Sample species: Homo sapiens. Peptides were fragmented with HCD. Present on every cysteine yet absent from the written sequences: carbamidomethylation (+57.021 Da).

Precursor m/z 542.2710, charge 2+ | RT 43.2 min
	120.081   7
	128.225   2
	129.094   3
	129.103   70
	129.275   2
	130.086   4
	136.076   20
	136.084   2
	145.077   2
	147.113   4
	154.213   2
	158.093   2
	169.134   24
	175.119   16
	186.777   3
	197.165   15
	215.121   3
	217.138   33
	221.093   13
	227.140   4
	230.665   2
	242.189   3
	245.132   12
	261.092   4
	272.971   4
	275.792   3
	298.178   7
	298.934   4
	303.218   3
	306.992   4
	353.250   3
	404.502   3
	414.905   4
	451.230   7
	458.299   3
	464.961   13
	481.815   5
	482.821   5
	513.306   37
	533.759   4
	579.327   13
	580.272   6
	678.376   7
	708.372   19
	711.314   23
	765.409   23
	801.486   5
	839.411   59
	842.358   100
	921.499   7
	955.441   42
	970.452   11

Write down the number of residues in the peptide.
8 amino acid residues.

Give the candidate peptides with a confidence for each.
- KIMMEFER - 99%

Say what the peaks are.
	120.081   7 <imm F>
	128.225   2 <n/a>
	129.094   3 <n/a>
	129.103   70 <n/a>
	129.275   2 <n/a>
	130.086   4 <n/a>
	136.076   20 <n/a>
	136.084   2 <n/a>
	145.077   2 <n/a>
	147.113   4 <n/a>
	154.213   2 <n/a>
	158.093   2 <y1-17>
	169.134   24 <n/a>
	175.119   16 <y1>
	186.777   3 <n/a>
	197.165   15 <n/a>
	215.121   3 <n/a>
	217.138   33 <n/a>
	221.093   13 <n/a>
	227.140   4 <n/a>
	230.665   2 <n/a>
	242.189   3 <b2>
	245.132   12 <n/a>
	261.092   4 <n/a>
	272.971   4 <n/a>
	275.792   3 <n/a>
	298.178   7 <n/a>
	298.934   4 <n/a>
	303.218   3 <n/a>
	306.992   4 <n/a>
	353.250   3 <n/a>
	404.502   3 <n/a>
	414.905   4 <n/a>
	451.230   7 <y3>
	458.299   3 <n/a>
	464.961   13 <n/a>
	481.815   5 <n/a>
	482.821   5 <n/a>
	513.306   37 <n/a>
	533.759   4 <precursor-17^2>
	579.327   13 <n/a>
	580.272   6 <y4>
	678.376   7 <n/a>
	708.372   19 <n/a>
	711.314   23 <y5>
	765.409   23 <n/a>
	801.486   5 <n/a>
	839.411   59 <n/a>
	842.358   100 <y6>
	921.499   7 <n/a>
	955.441   42 <y7>
	970.452   11 <n/a>

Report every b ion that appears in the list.
b2.

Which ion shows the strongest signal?
m/z 842.358: y6, the last 6 residues (MMEFER), charge 1+.

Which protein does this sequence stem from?
Charged multivesicular body protein 2a (CHMP2A, O43633), residues 124 to 131.